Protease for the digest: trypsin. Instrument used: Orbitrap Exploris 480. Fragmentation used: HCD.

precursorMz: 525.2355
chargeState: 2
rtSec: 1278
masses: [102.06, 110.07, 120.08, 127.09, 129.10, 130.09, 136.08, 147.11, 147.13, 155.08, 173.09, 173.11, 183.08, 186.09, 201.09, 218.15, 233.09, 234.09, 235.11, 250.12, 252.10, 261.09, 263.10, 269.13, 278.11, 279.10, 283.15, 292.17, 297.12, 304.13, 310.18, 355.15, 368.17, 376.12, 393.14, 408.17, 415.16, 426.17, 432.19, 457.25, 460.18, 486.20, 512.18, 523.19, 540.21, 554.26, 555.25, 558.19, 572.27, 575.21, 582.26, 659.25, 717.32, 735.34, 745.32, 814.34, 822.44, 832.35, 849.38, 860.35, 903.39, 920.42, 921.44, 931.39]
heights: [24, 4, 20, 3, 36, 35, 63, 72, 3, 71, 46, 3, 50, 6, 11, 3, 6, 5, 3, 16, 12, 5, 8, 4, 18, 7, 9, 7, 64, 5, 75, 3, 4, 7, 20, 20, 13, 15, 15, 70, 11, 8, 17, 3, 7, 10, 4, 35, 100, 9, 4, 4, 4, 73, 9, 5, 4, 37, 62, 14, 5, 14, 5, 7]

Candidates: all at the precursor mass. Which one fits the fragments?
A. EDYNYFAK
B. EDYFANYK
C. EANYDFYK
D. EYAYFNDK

Candidate C, EANYDFYK. Match counts for b and y ions: 3 for A, 3 for B, 9 for C and 2 for D.

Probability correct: 0.99
Assignments:
mz,ion
102.06,a1
120.08,Imm-F
129.10,y1-H2O
130.09,y1-NH3
136.08,Imm-Y
147.11,y1
173.09,a2
183.08,b2-H2O
186.09,int(AN)
201.09,b2
235.11,int(DF-CO)
250.12,int(NY-CO)
263.10,int(DF)
278.11,int(NY)
279.10,int(YD)
292.17,y2-H2O
297.12,b3-H2O
310.18,y2
368.17,y5^2
393.14,int(NYD)
426.17,int(YDF)
457.25,y3
460.18,b4-H2O
540.21,int(NYDF)
554.26,y4-H2O
555.25,y4-NH3
572.27,y4
575.21,b5-H2O
717.32,y5-H2O
735.34,y5
832.35,y6-NH3
849.38,y6
903.39,y7-NH3
920.42,y7